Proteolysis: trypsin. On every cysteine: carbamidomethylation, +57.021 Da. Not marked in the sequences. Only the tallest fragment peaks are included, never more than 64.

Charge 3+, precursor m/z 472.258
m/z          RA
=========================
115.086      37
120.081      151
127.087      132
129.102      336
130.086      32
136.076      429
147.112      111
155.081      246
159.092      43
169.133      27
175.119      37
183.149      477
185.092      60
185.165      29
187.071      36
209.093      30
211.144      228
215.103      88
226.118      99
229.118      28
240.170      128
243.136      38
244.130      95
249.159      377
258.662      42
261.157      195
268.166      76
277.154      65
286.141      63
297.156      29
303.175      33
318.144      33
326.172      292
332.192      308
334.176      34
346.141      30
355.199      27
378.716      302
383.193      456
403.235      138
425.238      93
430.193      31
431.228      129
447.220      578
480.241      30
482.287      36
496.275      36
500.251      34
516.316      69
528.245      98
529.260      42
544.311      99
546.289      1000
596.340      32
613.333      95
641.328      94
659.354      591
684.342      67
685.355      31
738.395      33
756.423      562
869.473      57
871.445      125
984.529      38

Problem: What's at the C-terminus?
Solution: K (lysine).

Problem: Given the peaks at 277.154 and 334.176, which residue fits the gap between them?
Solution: The peaks are 57.022 apart, matching glycine (G) with residue mass 57.021.

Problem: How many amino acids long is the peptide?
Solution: The peptide is 13 residues long.

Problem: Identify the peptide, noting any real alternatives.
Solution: LYGPIDPLVDANK (prob. 99%)

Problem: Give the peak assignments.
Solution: int. GP-CO (127.09), y1-H2O (129.10), y1-NH3 (130.09), immonium Y (136.08), y1 (147.11), int. GP (155.08), int. PI-CO (183.15), int. DA (187.07), int. PI (211.14), int. VD (215.10), int. ID (229.12), y2-NH3 (244.13), a2 (249.16), y2 (261.16), int. GPI (268.17), b2 (277.15), int. VDA (286.14), int. YGP (318.14), int. PID (326.17), y3 (332.19), b3 (334.18), y7^2+ (378.72), int. GPID (383.19), a4 (403.24), int. DPLV (425.24), y4-NH3 (430.19), b4 (431.23), y4 (447.22), int. PLVDA (496.28), a5 (516.32), y5-NH3 (529.26), b5 (544.31), y5 (546.29), b6-H2O (641.33), y7 (756.42), b8 (869.47), y8 (871.45), y9 (984.53)